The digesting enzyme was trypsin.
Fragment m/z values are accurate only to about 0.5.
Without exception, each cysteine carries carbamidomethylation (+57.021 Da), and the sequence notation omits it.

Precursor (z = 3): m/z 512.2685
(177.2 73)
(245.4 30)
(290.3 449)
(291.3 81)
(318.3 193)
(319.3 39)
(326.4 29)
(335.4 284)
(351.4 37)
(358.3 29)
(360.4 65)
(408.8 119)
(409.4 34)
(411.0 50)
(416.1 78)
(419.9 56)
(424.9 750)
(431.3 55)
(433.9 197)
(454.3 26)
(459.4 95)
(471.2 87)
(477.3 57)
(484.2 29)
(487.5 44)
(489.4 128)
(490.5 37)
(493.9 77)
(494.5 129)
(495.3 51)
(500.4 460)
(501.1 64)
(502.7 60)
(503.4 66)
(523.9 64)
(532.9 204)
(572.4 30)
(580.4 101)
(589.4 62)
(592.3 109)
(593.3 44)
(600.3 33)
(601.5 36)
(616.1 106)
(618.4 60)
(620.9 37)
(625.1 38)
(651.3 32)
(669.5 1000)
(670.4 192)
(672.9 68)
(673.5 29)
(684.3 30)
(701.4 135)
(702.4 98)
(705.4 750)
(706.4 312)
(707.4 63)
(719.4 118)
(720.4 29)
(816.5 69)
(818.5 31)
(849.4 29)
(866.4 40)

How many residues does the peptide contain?
It has 14 residues.

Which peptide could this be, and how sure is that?
DGNAIFTFPNTPIK
Certainty: confident, 99%

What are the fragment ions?
- y5, 572.4
- y6, 669.5
- y6++, 335.4
- y7, 816.5
- y7++, 408.8
- y8++, 459.4
- y9++, 532.9
- y10++, 589.4
- y11++, 625.1
- b4, 358.3
- b5, 471.2
- b6, 618.4
- b7, 719.4
- b8, 866.4
- b8++, 433.9
- y10-H2O++, 580.4
- y11-H2O++, 616.1
- b6-H2O, 600.3
- b8-H2O++, 424.9
- b7-H2O or y13-H2O++, 701.4
- y6 isotope, 670.4
- b7 isotope, 720.4

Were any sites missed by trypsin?
Count: 0.

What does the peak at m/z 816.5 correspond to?
That peak, m/z 816.5, is y7: the last 7 residues (FPNTPIK), charge 1+.

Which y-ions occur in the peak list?
y5, y6, y7, y8, y9, y10 and y11.